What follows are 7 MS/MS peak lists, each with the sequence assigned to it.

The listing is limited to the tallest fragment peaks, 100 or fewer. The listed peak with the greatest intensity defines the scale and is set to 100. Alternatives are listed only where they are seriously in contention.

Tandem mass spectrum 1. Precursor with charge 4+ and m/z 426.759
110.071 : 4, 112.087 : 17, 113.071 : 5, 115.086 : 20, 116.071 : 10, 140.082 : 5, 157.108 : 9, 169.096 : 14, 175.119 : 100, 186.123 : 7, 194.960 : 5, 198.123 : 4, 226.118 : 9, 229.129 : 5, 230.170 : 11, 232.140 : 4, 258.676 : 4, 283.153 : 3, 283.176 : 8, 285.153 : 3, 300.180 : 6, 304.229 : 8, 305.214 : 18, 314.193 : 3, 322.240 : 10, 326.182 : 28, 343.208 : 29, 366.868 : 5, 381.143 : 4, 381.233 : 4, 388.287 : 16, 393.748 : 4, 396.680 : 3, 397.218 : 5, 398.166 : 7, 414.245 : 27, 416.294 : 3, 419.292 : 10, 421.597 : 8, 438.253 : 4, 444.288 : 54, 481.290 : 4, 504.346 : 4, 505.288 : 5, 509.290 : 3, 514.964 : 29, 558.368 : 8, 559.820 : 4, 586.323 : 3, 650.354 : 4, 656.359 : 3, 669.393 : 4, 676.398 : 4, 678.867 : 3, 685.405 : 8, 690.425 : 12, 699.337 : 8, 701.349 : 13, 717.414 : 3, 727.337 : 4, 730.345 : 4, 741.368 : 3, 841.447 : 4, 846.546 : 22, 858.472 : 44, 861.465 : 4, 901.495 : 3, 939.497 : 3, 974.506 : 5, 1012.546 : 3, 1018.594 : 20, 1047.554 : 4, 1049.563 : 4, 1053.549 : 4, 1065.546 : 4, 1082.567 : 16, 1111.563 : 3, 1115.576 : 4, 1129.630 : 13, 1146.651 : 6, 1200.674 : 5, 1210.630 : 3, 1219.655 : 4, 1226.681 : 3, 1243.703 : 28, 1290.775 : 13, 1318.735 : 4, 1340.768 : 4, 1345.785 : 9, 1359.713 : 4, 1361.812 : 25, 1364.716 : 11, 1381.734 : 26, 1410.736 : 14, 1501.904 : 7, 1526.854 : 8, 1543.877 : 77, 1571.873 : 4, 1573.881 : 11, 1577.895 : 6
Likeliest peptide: [+304.2071]-RPQGDK[+304.2071]APAR
Probability: 99%
Modifications: a TMTpro tag on the N-terminus and a TMTpro tag on K6
Molecular formula: C61[13C]14H128N20[15N]4O20
Marked peaks:
mz,ion
175.119,y1
343.208,y3
414.245,y4
846.546,y5
481.290,y6(2+)
1018.594,y7
1146.651,y8
1243.703,y9
558.368,b2
858.472,b5
1290.775,b6
1361.812,b7
157.108,y1-H2O
229.129,y2-NH3
326.182,y3-NH3
397.218,y4-NH3
1129.630,y8-NH3
1226.681,y9-NH3
669.393,b3-NH3
841.447,b5-NH3
398.166,int. PQGD
676.398,int. GDK[+304.2071]A
112.087,imm. R-NH3
305.214,tag ion

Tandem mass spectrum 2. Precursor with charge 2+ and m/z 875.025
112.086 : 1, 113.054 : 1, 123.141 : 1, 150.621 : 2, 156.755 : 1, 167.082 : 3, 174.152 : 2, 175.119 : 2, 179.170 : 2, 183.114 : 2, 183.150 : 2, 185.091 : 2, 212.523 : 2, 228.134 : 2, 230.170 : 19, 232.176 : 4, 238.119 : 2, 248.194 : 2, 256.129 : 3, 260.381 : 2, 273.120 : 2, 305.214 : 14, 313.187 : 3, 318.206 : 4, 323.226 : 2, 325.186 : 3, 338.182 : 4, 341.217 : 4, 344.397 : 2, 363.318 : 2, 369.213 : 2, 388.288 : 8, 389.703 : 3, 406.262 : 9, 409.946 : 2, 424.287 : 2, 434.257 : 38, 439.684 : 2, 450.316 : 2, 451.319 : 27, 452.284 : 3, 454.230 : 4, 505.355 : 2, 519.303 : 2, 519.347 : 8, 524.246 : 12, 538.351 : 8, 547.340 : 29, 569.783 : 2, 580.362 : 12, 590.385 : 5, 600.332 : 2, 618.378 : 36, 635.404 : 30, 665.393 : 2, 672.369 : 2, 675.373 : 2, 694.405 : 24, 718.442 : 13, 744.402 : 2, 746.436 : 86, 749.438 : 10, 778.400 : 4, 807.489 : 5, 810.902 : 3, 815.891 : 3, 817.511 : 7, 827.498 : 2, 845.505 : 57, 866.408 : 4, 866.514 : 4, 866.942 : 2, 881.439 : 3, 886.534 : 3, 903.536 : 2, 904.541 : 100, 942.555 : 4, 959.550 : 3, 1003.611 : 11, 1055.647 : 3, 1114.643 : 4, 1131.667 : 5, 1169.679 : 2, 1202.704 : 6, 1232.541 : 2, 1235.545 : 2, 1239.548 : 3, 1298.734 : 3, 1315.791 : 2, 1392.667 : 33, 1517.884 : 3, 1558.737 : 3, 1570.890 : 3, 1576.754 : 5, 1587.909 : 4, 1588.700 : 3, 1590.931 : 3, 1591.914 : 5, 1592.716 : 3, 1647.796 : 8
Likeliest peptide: [+304.2071]-ELAQVPINEK[+304.2071]
Probability: 99%
Modifications: a TMTpro tag on the N-terminus and a TMTpro tag on K10
Molecular formula: C66[13C]14H135N15[15N]4O23
Taxon: Mus musculus
Marked peaks:
mz,ion
451.319,y1
580.362,y2
694.405,y3
807.489,y4
904.541,y5
1003.611,y6
1131.667,y7
1202.704,y8
1315.791,y9
434.257,b1
547.340,b2
618.378,b3
746.436,b4
845.505,b5
942.555,b6
1055.647,b7
1169.679,b8
1298.734,b9
886.534,y5-H2O
1114.643,y7-NH3
827.498,b5-H2O
406.262,a1
519.347,a2
590.385,a3
718.442,a4
817.511,a5
866.514,parent-NH3(2+)
228.134,int. QV
313.187,int. LAQ
325.186,int. QVP
454.230,int. PINE
305.214,tag ion

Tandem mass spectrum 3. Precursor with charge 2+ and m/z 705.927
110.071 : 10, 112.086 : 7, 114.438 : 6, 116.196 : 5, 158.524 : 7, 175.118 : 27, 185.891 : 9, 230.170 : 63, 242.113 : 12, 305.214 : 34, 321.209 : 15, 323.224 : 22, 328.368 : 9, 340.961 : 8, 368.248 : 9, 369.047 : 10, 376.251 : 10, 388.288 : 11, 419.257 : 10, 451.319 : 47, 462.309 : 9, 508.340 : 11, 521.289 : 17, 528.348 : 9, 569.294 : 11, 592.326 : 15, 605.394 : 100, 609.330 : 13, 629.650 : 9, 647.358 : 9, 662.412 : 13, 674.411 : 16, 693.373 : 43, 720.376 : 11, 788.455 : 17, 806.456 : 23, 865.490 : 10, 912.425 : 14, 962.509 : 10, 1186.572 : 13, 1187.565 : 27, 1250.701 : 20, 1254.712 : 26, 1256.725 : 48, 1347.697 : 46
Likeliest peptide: [+304.2071]-SEATIPGK[+304.2071]
Probability: 98%
Modifications: a TMTpro tag on the N-terminus and a TMTpro tag on K8
Molecular formula: C50[13C]14H109N11[15N]4O19
Taxon: Mus musculus
Marked peaks:
mz,ion
451.319,y1
508.340,y2
605.394,y3
521.289,b2
592.326,b3
693.373,b4
806.456,b5
305.214,tag ion

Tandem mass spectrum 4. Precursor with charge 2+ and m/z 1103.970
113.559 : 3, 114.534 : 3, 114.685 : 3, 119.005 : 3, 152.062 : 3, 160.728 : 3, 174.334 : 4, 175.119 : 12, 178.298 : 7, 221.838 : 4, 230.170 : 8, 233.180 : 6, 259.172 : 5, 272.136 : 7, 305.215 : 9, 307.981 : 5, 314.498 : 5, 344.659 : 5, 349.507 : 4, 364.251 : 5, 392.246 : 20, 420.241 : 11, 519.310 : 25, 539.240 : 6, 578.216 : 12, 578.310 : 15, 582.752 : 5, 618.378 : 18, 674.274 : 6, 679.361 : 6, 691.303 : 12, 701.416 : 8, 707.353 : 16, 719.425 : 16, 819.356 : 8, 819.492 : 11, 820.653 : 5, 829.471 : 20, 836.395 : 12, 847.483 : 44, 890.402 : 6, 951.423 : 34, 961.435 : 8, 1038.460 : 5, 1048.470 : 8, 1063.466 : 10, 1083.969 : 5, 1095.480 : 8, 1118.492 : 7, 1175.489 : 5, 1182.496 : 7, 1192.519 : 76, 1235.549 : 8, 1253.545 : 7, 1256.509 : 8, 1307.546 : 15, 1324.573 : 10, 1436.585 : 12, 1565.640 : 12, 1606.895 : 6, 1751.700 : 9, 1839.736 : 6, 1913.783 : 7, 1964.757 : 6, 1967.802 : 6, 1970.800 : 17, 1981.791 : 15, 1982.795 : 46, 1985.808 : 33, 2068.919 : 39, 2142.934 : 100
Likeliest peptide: [+304.2071]-SGEEEDSGSAAQLGM[+15.9949]C[+45.9877]NR
Probability: 90%
Taxon: Mus musculus
Marked peaks:
mz,ion
175.119,y1
1256.509,y12
392.246,b1
578.310,b3
707.353,b4
836.395,b5
951.423,b6
1038.460,b7
1095.480,b8
1253.545,b10
1324.573,b11
272.136,y2-NH3
578.216,y5-CH4SO
691.303,y6-CH4SO
819.356,y7-CH4SO
890.402,y8-CH4SO
961.435,y9-CH4SO
1048.470,y10-CH4SO
1192.519,y12-CH4SO
1307.546,y13-CH4SO
1436.585,y14-CH4SO
1565.640,y15-CH4SO
1751.700,y17-CH4SO
364.251,a1
679.361,a4
305.215,tag ion

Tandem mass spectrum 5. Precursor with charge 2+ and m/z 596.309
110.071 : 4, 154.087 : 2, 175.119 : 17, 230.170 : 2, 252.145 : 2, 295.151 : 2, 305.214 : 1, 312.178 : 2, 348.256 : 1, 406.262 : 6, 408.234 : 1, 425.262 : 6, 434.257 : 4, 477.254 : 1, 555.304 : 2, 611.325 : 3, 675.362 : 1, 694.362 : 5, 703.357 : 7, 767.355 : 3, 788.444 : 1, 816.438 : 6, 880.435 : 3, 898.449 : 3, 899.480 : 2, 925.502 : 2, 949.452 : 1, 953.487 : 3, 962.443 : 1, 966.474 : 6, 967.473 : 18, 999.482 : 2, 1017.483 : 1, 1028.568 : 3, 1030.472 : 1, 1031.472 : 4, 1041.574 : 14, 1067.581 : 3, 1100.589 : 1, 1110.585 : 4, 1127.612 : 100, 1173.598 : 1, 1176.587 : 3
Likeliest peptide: [+304.2071]-EM[+15.9949]GEIHR
Probability: 99%
Modifications: a TMTpro tag on the N-terminus and oxidation on M2
Molecular formula: C43[13C]7H83N13[15N]2O16S
Marked peaks:
mz,ion
175.119,y1
312.178,y2
425.262,y3
611.325,y5
434.257,b1
767.355,b4
880.435,b5
295.151,y2-NH3
408.234,y3-NH3
694.362,y6-CH4SO
703.357,b4-CH4SO
816.438,b5-CH4SO
999.482,b6-H2O
406.262,a1
110.071,imm. H
305.214,tag ion

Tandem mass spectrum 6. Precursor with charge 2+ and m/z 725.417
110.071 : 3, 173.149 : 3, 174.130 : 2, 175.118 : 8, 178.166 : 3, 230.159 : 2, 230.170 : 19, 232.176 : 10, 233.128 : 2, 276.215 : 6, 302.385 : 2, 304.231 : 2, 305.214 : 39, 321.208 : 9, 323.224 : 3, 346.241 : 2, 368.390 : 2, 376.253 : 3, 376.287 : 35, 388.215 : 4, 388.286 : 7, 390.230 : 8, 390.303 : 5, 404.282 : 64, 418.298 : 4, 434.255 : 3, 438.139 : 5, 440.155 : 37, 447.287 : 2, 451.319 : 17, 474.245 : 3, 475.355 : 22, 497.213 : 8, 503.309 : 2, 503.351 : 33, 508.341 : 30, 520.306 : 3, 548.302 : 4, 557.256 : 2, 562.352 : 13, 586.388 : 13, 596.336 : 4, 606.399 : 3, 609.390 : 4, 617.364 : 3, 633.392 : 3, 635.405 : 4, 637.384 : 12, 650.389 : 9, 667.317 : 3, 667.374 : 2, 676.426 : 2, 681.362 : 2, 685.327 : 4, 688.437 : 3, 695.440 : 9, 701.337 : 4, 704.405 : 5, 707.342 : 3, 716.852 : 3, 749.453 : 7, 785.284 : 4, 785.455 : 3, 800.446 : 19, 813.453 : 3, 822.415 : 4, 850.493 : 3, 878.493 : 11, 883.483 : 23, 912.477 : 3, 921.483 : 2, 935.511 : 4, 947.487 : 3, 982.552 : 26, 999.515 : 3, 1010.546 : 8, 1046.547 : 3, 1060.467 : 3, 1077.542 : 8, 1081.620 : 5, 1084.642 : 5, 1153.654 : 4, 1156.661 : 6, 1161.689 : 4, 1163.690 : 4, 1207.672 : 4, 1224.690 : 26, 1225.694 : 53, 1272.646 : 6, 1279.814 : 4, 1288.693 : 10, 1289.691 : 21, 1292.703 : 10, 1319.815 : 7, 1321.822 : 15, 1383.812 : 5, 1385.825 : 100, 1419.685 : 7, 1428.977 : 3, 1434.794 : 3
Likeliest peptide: [+304.2071]-VVM[+15.9949]YEGK[+304.2071]
Probability: 99%
Modifications: a TMTpro tag on the N-terminus, oxidation on M3 and a TMTpro tag on K7
Molecular formula: C53[13C]14H110N10[15N]4O18S
Taxon: Mus musculus
Marked peaks:
mz,ion
451.319,y1
508.341,y2
637.384,y3
800.446,y4
947.487,y5
474.245,y5(2+)
1046.547,y6
404.282,b1
503.351,b2
650.389,b3
813.453,b4
999.515,b6
883.483,y5-CH4SO
982.552,y6-CH4SO
586.388,b3-CH4SO
749.453,b4-CH4SO
878.493,b5-CH4SO
935.511,b6-CH4SO
376.287,a1
475.355,a2
785.455,a4
305.214,tag ion

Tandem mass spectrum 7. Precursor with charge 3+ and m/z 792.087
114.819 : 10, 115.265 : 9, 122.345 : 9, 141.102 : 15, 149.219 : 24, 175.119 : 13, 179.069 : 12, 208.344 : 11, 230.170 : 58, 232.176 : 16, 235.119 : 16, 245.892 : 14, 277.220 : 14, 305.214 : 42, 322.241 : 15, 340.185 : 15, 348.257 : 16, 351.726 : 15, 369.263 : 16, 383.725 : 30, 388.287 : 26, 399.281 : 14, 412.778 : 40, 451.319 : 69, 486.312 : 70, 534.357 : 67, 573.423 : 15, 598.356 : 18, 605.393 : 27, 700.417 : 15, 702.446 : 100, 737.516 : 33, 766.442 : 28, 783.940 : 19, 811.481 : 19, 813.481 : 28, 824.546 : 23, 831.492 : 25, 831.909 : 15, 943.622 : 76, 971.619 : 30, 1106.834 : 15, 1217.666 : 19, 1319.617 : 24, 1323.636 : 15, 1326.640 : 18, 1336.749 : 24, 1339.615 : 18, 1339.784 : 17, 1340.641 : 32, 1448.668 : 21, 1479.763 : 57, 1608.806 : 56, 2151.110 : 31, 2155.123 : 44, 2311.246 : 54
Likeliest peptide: [+304.2071]-K[+304.2071]SFPC[+45.9877]FDEPAM[+15.9949]K[+304.2071]
Probability: 90%
Taxon: Mus musculus
Marked peaks:
mz,ion
451.319,y1
598.356,y2
766.442,y4
383.725,y4(2+)
737.516,b1
369.263,b1(2+)
824.546,b2
412.778,b2(2+)
971.619,b3
486.312,b3(2+)
1217.666,b5
1479.763,b7
1608.806,b8
534.357,y2-CH4SO
605.393,y3-CH4SO
702.446,y4-CH4SO
351.726,y4-CH4SO(2+)
831.492,y5-CH4SO
943.622,a3
305.214,tag ion

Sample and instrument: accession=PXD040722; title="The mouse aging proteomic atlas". The sample was prepared from Mus musculus. The peptides result from digestion with trypsin. Analysis was carried out on Orbitrap Fusion Lumos.